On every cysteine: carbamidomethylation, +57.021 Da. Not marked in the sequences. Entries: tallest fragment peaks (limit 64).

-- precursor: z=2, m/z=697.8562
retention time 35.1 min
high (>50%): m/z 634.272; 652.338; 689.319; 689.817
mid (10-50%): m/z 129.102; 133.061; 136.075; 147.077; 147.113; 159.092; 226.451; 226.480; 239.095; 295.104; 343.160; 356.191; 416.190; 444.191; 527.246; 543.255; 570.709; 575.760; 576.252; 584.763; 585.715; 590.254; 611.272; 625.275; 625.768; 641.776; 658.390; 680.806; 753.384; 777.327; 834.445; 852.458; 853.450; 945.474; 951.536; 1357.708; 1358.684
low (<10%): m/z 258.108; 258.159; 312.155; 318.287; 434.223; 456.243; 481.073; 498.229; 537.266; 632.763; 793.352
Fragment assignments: y7 at 652.338, imm(W) at 159.092, y8 at 753.384, y9 at 852.458, y10 at 951.536, b4 at 444.191, b5 at 543.255, a4 at 416.190, y3 at 356.191, y9-H2O at 834.445, b3 at 258.108
Possible peptides:
* AGEWVVTPGAAHTV	90%
Theoretical neutral mass: 1393.6990 Da
Precursor error: -0.8 ppm
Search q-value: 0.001
Residues the ladder does not order: A1-E3, P8-A11, H12-V14

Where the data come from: The sample: organism: Mycobacterium smegmatis; material: cell lysate immunoprecipitate; treatment: anti-FLAG pull-down; time: 12 h growth. The proteins had been digested by trypsin. Acquisition details: instrument orbitrap, fragmentation HCD.